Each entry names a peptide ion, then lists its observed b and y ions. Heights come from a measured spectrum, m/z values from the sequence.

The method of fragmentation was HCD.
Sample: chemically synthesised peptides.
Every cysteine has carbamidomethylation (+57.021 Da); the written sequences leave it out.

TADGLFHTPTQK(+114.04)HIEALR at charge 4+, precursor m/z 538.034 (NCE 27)
173.092|19.0 <b2+>; 175.119|1.0 <y1+>;
288.119|3.0 <b3+>; 359.240|1.0 <y3+>;
369.716|1.0 <y6++>; 371.680|1.0 <b7++>;
436.246|1.0 <y10+++>; 488.283|3.0 <y4+>;
490.785|1.0 <y7++>; 515.615|4.0 <y12+++>;
564.637|6.0 <y13+++>; 601.367|4.0 <y5+>;
602.332|2.0 <y14+++>; 621.339|18.0 <y15+++>;
653.865|17.0 <y10++>; 659.682|100.0 <y16+++>;
683.361|28.0 <y17+++>; 704.389|9.0 <y11++>;
738.426|3.0 <y6+>; 772.918|6.0 <y12++>;
846.452|3.0 <y13++>

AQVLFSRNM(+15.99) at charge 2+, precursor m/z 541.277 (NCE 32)
166.053|18.0 <y1+>; 200.103|100.0 <b2+>;
280.096|3.0 <y2+>; 299.171|34.0 <b3+>;
335.652|2.0 <y5++>; 412.255|2.0 <b4+>;
436.197|3.0 <y3+>; 523.229|24.0 <y4+>;
670.298|58.0 <y5+>; 783.382|58.0 <y6+>;
802.457|1.0 <b7+>; 882.450|48.0 <y7+>;
916.500|2.0 <b8+>

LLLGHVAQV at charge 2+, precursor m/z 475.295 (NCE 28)
118.086|27.0 <y1+>; 227.175|71.0 <b2+>;
246.145|7.0 <y2+>; 352.726|2.0 <b7++>;
416.250|4.0 <y4+>; 416.756|3.0 <b8++>;
534.340|10.0 <b5+>; 553.309|12.0 <y5+>;
610.331|22.0 <y6+>; 633.408|11.0 <b6+>;
704.445|30.0 <b7+>; 723.415|100.0 <y7+>;
832.504|25.0 <b8+>; 836.499|22.0 <y8+>

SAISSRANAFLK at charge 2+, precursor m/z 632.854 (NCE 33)
147.113|50.0 <y1+>; 159.076|12.0 <b2+>;
260.197|34.0 <y2+>; 272.160|7.0 <b3+>;
359.193|2.0 <b4+>; 394.206|7.0 <b8++>;
407.265|8.0 <y3+>; 429.725|13.0 <b9++>;
478.302|3.0 <y4+>; 497.277|3.0 <y9++>;
503.259|1.0 <b10++>; 553.819|12.0 <y10++>;
589.338|5.0 <y11++>; 592.345|2.0 <y5+>;
602.326|5.0 <b6+>; 663.382|3.0 <y6+>;
673.363|3.0 <b7+>; 787.406|13.0 <b8+>;
858.443|79.0 <b9+>; 906.516|8.0 <y8+>;
993.548|36.0 <y9+>; 1005.511|100.0 <b10+>;
1106.632|11.0 <y10+>; 1118.595|39.0 <b11+>

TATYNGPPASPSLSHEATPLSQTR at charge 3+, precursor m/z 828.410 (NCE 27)
173.092|14.0 <b2+>; 175.119|2.0 <y1+>;
274.140|17.0 <b3+>; 437.203|3.0 <b4+>;
491.257|1.0 <y4+>; 551.246|6.0 <b5+>;
570.294|3.0 <y10++>; 608.267|5.0 <b6+>;
613.810|2.0 <y11++>; 701.394|14.0 <y6+>;
762.394|20.0 <y14++>; 802.442|6.0 <y7+>;
805.910|14.0 <y15++>; 841.429|5.0 <y16++>;
873.479|7.0 <y8+>; 889.955|24.0 <y17++>;
938.482|100.0 <y18++>; 966.992|72.0 <y19++>;
1002.521|6.0 <y9+>; 1024.014|42.0 <y20++>;
1105.545|10.0 <y21++>; 1139.580|3.0 <y10+>;
1156.069|4.0 <y22++>; 1226.612|3.0 <y11+>;
1523.781|5.0 <y14+>; 1610.813|2.0 <y15+>

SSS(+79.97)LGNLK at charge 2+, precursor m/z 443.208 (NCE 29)
147.113|50.0 <y1+>; 175.071|27.0 <b2+>;
260.197|12.0 <y2+>; 342.070|4.0 <b3+>;
374.240|8.0 <y3+>; 399.691|2.0 <y7++>;
431.261|100.0 <y4+>; 544.345|41.0 <y5+>;
711.344|20.0 <y6+>; 798.376|2.0 <y7+>